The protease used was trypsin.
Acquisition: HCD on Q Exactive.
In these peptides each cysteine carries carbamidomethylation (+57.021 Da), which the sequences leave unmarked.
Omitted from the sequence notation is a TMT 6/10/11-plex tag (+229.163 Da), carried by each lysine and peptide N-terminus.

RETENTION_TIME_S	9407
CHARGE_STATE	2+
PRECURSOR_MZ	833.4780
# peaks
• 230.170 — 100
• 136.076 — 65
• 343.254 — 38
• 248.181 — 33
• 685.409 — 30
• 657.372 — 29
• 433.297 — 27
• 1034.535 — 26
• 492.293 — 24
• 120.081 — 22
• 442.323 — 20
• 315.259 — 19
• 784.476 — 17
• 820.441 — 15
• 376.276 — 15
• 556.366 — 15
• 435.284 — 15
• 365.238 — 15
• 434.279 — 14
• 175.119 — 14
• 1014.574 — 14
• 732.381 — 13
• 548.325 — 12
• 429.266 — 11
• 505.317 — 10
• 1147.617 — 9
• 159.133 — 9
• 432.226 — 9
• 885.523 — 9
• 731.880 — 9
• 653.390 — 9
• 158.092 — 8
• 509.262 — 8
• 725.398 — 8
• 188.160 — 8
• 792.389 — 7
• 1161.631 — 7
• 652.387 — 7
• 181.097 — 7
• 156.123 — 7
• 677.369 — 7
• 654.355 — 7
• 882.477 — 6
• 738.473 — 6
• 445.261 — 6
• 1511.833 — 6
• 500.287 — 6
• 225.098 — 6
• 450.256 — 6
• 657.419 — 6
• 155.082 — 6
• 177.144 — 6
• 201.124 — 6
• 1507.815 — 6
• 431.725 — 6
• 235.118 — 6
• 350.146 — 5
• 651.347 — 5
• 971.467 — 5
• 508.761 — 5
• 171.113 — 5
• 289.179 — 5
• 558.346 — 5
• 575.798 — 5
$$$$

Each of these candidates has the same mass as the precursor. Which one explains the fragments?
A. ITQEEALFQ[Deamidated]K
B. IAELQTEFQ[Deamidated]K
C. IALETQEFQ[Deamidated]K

B; IAELQTEFQ[Deamidated]K. b and y ions matched in the spectrum: 6 for A, 9 for B and 7 for C.

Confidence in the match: very high
Peaks accounted for: cleaved tag = 230.170, b1 = 343.254, immonium F = 120.081, a1 = 315.259, b5 = 784.476, y1 = 376.276, b7 = 1014.574, y2 = 505.317, b6 = 885.523, b8 = 1161.631, y3 = 652.387, y5 = 882.477